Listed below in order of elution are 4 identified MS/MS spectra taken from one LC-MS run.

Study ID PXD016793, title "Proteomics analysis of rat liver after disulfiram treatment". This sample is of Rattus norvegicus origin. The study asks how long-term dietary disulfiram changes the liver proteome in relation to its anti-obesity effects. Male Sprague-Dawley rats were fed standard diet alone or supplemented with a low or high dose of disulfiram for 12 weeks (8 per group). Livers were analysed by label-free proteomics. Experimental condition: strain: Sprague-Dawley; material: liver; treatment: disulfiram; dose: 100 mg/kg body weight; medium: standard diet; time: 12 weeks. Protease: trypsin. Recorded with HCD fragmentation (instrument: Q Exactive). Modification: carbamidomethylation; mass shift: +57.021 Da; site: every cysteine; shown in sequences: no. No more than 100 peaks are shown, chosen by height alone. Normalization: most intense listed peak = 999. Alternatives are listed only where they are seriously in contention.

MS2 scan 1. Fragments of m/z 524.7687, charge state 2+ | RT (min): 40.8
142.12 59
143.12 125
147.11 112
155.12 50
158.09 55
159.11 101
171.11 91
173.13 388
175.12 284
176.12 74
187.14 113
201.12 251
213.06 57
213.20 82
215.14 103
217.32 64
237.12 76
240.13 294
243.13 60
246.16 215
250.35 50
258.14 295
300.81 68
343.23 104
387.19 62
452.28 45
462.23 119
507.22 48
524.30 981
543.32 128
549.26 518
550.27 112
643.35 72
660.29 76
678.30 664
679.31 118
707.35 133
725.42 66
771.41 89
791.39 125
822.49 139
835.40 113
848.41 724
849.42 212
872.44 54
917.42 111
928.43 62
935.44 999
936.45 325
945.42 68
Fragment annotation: y1 (175.12), y2 (246.16), y4 (462.23), y5 (549.26), y6 (678.30), y7 (791.39), y8 (848.41), y9 (935.44), b2 (201.12), b3 (258.14), y1-17 (158.09), y6-18 (660.29), y7-18^2 (387.19), b3-18 (240.13), a2 (173.13), int. GL-28 (143.12), int. GL (171.11), int. LE-28 (215.14), int. LE (243.13), y1 M+1 (176.12), y5 M+1 (550.27), y6 M+1 (679.31), y8 M+1 (849.42), y9 M+1 (936.45)
Top hit: ISGLESSEAR
Probability correct: 0.99

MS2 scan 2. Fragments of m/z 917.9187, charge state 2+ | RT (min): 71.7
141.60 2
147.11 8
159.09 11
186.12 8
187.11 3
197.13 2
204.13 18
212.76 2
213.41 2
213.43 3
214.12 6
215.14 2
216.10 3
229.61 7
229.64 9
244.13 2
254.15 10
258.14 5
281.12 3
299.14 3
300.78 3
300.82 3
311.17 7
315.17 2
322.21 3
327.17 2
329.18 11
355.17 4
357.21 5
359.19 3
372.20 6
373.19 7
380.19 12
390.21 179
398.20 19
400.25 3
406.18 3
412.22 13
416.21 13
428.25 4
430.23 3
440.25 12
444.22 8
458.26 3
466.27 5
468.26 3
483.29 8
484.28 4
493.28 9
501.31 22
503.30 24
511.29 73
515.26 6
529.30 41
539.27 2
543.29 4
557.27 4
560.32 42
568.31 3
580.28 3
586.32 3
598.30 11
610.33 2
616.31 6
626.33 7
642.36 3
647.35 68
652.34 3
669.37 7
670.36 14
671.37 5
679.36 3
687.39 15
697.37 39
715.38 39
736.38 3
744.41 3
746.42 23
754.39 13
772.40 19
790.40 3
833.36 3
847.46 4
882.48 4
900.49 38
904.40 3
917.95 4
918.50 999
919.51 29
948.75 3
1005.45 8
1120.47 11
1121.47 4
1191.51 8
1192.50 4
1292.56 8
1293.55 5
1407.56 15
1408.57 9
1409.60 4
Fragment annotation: y3 (406.18), y6 (833.36), y7 (904.40), y8 (1005.45), y9 (1120.47), y10 (1191.51), y11 (1292.56), y12 (1407.56), b2 (215.14), b3 (329.18), b4 (428.25), b7 (715.38), b2-18 (197.13), b3-18 (311.17), b7-18 (697.37), a4 (400.25), y9 M+1 (1121.47), y12 M+1 (1408.57)
Top hit: ITNVDTADTATYYCAR
Probability correct: 0.90

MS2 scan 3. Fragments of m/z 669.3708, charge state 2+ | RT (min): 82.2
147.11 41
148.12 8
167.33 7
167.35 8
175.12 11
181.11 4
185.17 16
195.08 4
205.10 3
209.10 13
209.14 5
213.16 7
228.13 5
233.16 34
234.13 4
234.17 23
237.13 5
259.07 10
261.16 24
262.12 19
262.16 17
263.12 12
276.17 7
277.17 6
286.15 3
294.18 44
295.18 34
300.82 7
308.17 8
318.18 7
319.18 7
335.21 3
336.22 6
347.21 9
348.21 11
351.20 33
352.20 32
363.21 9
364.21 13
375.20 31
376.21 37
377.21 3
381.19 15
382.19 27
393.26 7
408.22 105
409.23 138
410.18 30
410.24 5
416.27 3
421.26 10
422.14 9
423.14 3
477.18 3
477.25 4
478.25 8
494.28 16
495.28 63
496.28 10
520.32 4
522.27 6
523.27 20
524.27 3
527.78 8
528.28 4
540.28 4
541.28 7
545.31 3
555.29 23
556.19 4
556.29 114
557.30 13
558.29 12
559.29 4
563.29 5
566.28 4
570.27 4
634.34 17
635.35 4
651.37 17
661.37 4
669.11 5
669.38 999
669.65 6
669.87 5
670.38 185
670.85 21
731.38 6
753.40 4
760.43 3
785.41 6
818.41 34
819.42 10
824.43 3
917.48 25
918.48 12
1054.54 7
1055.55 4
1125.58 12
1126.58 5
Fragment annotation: y1 (175.12), y3 (416.27), y4 (545.31), y5 (731.38), y6 (818.41), y7 (917.48), y8 (1054.54), y8^2 (527.78), y9 (1125.58), y9^2 (563.29), b2 (213.16), b4 (421.26), b5 (520.32), y2-17 (286.15), a2 (185.17), a4 (393.26), y8^2 M+1 (528.28), y6 M+1 (819.42), y7 M+1 (918.48), y8 M+1 (1055.55), y9 M+1 (1126.58)
Top hit: LVAHVSWELQR
Probability correct: 0.90

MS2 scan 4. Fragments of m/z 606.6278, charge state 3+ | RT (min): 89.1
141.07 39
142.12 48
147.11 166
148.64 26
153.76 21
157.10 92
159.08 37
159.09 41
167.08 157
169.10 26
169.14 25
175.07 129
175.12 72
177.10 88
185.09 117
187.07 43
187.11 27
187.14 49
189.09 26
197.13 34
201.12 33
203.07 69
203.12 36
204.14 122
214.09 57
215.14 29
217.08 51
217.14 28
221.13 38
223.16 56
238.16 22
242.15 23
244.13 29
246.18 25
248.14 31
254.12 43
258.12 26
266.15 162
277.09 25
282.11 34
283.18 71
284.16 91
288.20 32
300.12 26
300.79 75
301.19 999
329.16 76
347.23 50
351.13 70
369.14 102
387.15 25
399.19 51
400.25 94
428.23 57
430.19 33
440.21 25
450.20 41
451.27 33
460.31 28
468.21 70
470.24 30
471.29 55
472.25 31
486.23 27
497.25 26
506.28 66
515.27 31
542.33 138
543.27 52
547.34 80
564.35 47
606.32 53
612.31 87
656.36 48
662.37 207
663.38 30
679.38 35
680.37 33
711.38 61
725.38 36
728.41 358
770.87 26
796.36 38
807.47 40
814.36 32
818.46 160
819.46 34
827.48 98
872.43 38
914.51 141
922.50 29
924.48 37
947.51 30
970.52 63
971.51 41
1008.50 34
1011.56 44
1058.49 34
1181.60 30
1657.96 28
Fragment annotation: y1 (175.12), y2 (288.20), y3 (451.27), y4 (564.35), y5 (679.38), y6 (807.47), y7 (922.50), y11^3 (486.23), b2 (215.14), b2-18 (197.13), a2 (187.14)
Top hit: LTFM(ox)EEEDKDLYIR
Probability correct: 0.90
Likely also present: DSPSVWAAVPGK/2 at m/z 607.31, with y1 (147.11), b2 (203.07), y2 (204.14), b3 (300.12), y3 (301.19), b4 (387.15), y4 (400.25), y5 (471.29), y6 (542.33), y7 (728.41), y8 (827.48), y9 (914.51), y10 (1011.56)